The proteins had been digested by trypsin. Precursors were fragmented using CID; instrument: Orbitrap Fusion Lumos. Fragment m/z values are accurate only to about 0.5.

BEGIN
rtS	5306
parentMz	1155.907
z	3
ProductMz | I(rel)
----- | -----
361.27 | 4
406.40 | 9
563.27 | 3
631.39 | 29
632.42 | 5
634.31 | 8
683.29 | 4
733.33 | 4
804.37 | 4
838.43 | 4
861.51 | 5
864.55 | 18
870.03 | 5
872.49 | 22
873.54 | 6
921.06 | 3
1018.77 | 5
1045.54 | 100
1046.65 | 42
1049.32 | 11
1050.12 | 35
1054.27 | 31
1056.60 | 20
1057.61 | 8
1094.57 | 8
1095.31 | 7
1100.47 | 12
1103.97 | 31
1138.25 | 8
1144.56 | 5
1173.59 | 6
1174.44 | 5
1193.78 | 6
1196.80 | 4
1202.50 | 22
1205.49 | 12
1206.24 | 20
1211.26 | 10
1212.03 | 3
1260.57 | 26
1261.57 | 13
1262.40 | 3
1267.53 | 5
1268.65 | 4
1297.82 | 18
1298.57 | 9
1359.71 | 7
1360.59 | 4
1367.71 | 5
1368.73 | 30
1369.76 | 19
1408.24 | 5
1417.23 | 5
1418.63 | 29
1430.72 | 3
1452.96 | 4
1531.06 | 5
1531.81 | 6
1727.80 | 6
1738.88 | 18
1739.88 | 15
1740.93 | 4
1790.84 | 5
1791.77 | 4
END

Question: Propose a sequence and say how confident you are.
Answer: (tmtpro)-TPQPGSPSPNTPC(cam)LPEAAVSQPGSAVASDWR
Conf.: 99%

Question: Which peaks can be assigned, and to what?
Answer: 361.27 y(2)+ | 406.40 b(1)+ | 563.27 y(4)+ | 631.39 b(3)+ | 632.42 b(3)+ iso1 | 634.31 y(5)+ | 733.33 y(6)+ | 804.37 y(7)+ | 864.55 y(17)++ | 872.49 b(6)+ | 873.54 b(6)+ iso1 | 921.06 y(18)++ | 1018.77 b(17)++ | 1045.54 y(10)+ | 1046.65 y(10)+ iso1 | 1049.32 y(20)++ | 1054.27 b(18)++ | 1056.60 b(8)+ | 1057.61 b(8)+ iso1 | 1094.57 b(19)-H2O++ | 1100.47 y(21)++ | 1103.97 b(19)++ | 1138.25 b(20)-H2O++ | 1173.59 y(11)+ | 1174.44 y(11)+ iso1 | 1205.49 y(23)++ | 1211.26 b(21)++ | 1260.57 y(12)+ | 1261.57 y(12)+ iso1 | 1267.53 b(10)+ | 1268.65 b(10)+ iso1 | 1297.82 y(25)++ | 1359.71 y(13)+ | 1360.59 y(13)+ iso1 | 1368.73 b(11)+ | 1418.63 y(28)++ | 1430.72 y(14)+ | 1727.80 y(17)+ | 1738.88 b(14)+ | 1739.88 b(14)+ iso1

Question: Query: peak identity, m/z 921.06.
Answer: m/z 921.06 represents y(18)++, namely the last 18 residues (LPEAAVSQPGSAVASDWR), charge 2+.

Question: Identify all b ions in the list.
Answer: b1, b3, b6, b8, b10, b11, b14, b17, b18, b19 and b21.